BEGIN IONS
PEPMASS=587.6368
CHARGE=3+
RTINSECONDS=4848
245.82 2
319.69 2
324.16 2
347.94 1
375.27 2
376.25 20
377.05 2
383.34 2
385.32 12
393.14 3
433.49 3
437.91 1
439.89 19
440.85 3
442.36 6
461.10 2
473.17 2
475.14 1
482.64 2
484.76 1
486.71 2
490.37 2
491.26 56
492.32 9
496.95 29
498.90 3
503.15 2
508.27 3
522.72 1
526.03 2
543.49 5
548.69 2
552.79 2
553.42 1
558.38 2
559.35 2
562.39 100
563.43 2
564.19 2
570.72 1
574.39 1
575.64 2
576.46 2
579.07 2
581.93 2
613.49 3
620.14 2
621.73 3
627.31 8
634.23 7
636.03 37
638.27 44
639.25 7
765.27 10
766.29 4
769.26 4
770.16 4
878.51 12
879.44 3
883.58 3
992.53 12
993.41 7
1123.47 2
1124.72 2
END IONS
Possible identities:
1. (+229.16)-C(+57.02)LMMINMFDK(+229.16), probability 99%
Mods: a TMT 6/10/11-plex tag on the N-terminus, carbamidomethylation on C1 and a TMT 6/10/11-plex tag on K10
Chemical formula: C71[13C]8H131N15[15N]2O19S4
Calculated mass: 1759.8899 Da
Neutral mass: 1759.889 Da
Specificity: one end was not made by the enzyme
Peaks accounted for: 562.39 b7++; 491.26 y2; 638.27 y3; 636.03 b8++; 496.95 b6++; 376.25 y1; 439.89 b5++; 878.51 b5; 385.32 y4++; 992.53 b6; 765.27 b4; 492.32 y2 isotope; 634.23 b3; 639.25 y3 isotope; 993.41 b6 isotope; 442.36 y5++; 766.29 b4 isotope; 769.26 y4; 498.90 y6++; 879.44 b5 isotope; 564.19 y7++; 377.05 y1 isotope; 1123.47 b7

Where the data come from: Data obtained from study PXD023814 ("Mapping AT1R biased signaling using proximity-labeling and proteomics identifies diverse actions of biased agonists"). This one is from Homo sapiens. Protease: trypsin. Precursor fragmentation: CID. Fragments were measured at unit resolution, so match them within 0.5 m/z.